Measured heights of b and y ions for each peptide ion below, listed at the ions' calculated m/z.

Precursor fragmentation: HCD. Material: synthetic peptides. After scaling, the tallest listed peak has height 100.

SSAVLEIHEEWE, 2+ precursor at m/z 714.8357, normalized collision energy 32
148.060[33] <y1+>
175.071[28] <b2+>
246.108[100] <b3+>
334.140[50] <y2+>
345.177[54] <b4+>
458.261[9] <b5+>
542.751[5] <y8++>
587.304[10] <b6+>
592.225[2] <y4+>
700.388[4] <b7+>
729.284[57] <y5+>
837.446[11] <b8+>
842.368[47] <y6+>
966.489[15] <b9+>
971.411[40] <y7+>
1084.495[71] <y8+>
1095.532[42] <b10+>
1183.563[16] <y9+>
1254.600[9] <y10+>
1281.611[3] <b11+>

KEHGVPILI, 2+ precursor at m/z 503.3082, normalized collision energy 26
132.102[22] <y1+>
245.186[44] <y2+>
258.145[1] <b2+>
276.150[1] <b5++>
324.677[11] <b6++>
358.270[1] <y3+>
381.219[45] <b7++>
395.204[3] <b3+>
437.761[100] <b8++>
452.225[1] <b4+>
455.323[19] <y4+>
551.294[32] <b5+>
554.391[1] <y5+>
648.346[2] <b6+>
748.472[2] <y7+>
761.430[90] <b7+>
874.515[40] <b8+>

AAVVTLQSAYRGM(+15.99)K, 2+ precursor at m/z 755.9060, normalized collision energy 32
143.081[14] <b2+>
147.113[5] <y1+>
242.150[100] <b3+>
294.148[1] <y2+>
341.218[17] <b4+>
351.170[6] <y3+>
442.266[22] <b5+>
478.735[4] <y8++>
507.271[7] <y4+>
535.277[8] <y9++>
555.350[5] <b6+>
585.800[22] <y10++>
635.335[20] <y11++>
670.334[12] <y5+>
683.409[2] <b7+>
684.869[11] <y12++>
720.387[3] <y13++>
741.371[16] <y6+>
828.403[56] <y7+>
956.462[65] <y8+>
1069.546[36] <y9+>
1160.642[5] <b11+>
1170.594[62] <y10+>
1217.664[2] <b12+>
1269.662[18] <y11+>
1364.699[1] <b13+>
1368.730[1] <y12+>